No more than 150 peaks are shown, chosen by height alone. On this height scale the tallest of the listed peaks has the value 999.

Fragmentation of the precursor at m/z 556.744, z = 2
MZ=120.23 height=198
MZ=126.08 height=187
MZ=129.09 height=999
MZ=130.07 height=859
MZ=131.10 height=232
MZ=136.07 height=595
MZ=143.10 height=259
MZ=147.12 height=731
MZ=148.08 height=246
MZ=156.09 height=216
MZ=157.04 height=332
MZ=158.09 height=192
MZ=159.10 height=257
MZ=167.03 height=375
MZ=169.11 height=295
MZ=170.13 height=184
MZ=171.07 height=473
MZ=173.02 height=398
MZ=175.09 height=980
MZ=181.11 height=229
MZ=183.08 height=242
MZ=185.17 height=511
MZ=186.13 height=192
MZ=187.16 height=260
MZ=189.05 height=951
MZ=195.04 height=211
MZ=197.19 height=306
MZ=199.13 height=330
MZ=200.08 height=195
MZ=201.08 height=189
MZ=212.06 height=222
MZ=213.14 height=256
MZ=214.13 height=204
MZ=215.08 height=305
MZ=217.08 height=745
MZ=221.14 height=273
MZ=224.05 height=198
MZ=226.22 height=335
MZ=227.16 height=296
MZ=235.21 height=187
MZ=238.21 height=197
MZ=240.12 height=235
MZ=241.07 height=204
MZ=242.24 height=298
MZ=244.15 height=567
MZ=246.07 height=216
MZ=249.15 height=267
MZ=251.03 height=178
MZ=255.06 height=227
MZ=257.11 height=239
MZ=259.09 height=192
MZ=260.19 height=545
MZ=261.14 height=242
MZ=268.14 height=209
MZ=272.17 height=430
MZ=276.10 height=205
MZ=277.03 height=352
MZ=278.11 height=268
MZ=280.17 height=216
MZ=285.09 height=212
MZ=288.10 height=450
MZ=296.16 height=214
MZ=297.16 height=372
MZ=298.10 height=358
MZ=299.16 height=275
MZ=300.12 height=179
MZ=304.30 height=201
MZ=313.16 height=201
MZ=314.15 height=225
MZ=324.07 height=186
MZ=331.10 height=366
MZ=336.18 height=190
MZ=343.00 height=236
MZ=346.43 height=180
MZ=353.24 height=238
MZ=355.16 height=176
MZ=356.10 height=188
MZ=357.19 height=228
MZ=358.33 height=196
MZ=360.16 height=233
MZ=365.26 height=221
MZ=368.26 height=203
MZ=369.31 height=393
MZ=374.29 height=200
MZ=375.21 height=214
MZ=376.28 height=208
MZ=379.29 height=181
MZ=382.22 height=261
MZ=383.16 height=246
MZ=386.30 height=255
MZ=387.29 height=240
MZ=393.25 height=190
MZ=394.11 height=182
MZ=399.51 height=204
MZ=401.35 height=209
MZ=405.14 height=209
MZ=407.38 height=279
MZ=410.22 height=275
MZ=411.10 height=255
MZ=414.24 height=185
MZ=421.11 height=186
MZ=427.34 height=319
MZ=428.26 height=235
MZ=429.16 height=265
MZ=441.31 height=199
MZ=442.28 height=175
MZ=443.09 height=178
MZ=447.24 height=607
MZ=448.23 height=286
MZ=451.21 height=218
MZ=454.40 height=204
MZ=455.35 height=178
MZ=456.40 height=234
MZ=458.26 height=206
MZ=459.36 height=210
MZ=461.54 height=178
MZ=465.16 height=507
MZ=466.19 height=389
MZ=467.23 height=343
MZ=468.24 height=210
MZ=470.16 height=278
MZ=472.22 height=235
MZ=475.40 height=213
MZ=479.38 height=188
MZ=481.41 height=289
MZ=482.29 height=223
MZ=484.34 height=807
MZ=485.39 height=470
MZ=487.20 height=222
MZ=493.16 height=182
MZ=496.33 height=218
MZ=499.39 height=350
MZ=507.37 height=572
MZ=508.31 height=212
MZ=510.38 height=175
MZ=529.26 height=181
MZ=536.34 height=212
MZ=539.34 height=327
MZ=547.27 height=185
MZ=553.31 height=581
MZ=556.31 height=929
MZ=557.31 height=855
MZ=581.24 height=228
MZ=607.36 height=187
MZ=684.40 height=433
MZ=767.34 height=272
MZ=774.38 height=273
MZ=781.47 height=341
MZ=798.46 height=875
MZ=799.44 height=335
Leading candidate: SENMS[Phospho]PVLR (high, 99%)
Modified residues: phosphorylation on S5
Formula: C42H74N13O18PS
Intensity explained: 15%
Cleavages seen: 5 of 8
Protein's organism: Mus musculus
Order taken from the database: S1-E2, M4-S5, P6-V7
Labelled peaks:
m/z 175.09: y(1)
m/z 189.05: a(2)
m/z 798.46: y(7)-98
m/z 484.34: y(4)
m/z 217.08: b(2)
m/z 553.31: y(5)-98
m/z 288.10: y(2)
m/z 684.40: y(6)-98
m/z 331.10: b(3)
m/z 799.44: y(7)-98 M+1
m/z 314.15: b(3)-17
m/z 313.16: b(3)-18

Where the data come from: The sample material stems from Mus musculus. Instrument = Orbitrap Fusion Lumos. Low-resolution MS/MS; allow 0.5 m/z on fragment masses.